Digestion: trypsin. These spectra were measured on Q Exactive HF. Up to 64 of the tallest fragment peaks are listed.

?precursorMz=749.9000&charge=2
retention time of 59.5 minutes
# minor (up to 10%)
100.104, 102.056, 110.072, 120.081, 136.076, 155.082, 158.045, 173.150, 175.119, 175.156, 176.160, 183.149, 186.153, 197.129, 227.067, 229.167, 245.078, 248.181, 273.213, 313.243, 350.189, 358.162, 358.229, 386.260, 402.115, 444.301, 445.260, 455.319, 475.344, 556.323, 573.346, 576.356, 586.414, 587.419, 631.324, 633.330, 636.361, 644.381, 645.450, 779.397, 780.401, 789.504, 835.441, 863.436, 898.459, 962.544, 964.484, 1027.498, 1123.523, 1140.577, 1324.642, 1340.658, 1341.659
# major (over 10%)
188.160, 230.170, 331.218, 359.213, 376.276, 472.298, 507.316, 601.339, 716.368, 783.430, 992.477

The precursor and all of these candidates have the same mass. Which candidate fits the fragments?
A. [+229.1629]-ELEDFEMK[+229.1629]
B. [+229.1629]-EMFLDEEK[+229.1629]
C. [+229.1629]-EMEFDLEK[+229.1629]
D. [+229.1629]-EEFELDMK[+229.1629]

Candidate A: [+229.1629]-ELEDFEMK[+229.1629]. The b and y ion matches total 14 for A, 4 for B, 4 for C and 6 for D.

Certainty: 99%
Fragment ions:
376.276  y1
507.316  y2
636.361  y3
783.430  y4
898.459  y5
1027.498  y6
1140.577  y7
359.213  b1
472.298  b2
601.339  b3
716.368  b4
863.436  b5
992.477  b6
1123.523  b7
331.218  a1
444.301  a2
573.346  a3
835.441  a5
964.484  a6
227.067  internal ED-H2O
245.078  internal ED
358.162  internal LED
102.056  Imm-E
120.081  Imm-F
230.170  tag ion